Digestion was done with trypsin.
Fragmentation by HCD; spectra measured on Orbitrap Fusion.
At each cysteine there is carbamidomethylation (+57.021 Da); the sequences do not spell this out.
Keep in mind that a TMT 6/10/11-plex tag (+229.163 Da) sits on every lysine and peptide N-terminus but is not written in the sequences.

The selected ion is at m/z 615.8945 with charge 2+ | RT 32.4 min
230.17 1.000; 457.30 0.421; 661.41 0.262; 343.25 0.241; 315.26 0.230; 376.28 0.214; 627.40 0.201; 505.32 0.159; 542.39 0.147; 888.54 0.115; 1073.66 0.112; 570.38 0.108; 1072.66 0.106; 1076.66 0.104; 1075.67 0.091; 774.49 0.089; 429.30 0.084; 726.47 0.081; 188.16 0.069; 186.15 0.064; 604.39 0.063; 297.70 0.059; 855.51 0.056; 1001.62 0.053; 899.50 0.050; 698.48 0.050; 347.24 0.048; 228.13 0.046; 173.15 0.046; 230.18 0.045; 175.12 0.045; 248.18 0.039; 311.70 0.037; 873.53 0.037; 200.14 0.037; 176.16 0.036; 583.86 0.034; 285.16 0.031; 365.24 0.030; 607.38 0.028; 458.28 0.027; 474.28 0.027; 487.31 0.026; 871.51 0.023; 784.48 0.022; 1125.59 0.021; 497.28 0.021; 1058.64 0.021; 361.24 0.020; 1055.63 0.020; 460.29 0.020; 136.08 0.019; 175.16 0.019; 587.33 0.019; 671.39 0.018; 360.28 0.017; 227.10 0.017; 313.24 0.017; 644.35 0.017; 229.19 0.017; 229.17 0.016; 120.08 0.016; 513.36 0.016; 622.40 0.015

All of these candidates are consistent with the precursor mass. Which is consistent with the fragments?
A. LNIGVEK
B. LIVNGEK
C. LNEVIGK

A, LNIGVEK.

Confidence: 99%
Peak labels:
ion	m/z
internal NI-CO	200.14
internal NI	228.13
tag ion	230.17
internal NIG	285.16
a1	315.26
b1	343.25
y1	376.28
a2	429.30
b2	457.30
y2-H2O	487.31
y2	505.32
a3	542.39
b3	570.38
y3	604.39
precursor-NH3++	607.38
b4	627.40
y4	661.41
a5	698.48
b5	726.47
y5	774.49
b6	855.51
y6-NH3	871.51
y6	888.54